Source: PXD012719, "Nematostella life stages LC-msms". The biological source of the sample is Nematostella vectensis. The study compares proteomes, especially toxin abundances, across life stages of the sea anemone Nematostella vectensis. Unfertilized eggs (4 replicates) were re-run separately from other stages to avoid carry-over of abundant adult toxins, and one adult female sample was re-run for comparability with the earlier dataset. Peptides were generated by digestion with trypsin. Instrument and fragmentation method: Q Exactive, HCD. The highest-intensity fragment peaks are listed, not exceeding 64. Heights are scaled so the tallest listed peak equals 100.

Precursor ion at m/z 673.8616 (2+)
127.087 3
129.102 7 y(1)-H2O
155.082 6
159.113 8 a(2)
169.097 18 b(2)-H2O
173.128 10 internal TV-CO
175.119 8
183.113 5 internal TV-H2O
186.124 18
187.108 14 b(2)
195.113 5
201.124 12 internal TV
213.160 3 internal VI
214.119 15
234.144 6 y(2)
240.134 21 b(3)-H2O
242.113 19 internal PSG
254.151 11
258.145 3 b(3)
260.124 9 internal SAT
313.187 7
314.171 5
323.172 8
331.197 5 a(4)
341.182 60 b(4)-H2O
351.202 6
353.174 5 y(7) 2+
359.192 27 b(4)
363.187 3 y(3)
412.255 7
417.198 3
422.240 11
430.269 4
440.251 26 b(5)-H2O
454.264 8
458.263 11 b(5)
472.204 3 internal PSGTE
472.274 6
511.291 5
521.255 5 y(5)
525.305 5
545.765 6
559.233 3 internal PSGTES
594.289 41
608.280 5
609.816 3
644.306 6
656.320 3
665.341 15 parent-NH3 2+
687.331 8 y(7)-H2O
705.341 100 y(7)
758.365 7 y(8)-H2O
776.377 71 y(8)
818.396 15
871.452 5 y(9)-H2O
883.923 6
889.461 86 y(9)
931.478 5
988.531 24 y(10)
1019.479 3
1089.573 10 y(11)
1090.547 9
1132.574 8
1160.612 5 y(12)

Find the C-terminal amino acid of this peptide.
K = lysine.

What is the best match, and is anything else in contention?
1. VSATVIAPSGTESK (confidence 99%)

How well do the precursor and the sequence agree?
The mass error is -0.2 ppm, as the calculated m/z is 673.8617.

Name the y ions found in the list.
y2, y3, y5, y7, y8, y9, y10, y11 and y12.

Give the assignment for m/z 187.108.
m/z 187.108 corresponds to b(2), i.e. the first 2 residues (VS), charge 1+.

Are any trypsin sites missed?
No missed cleavages.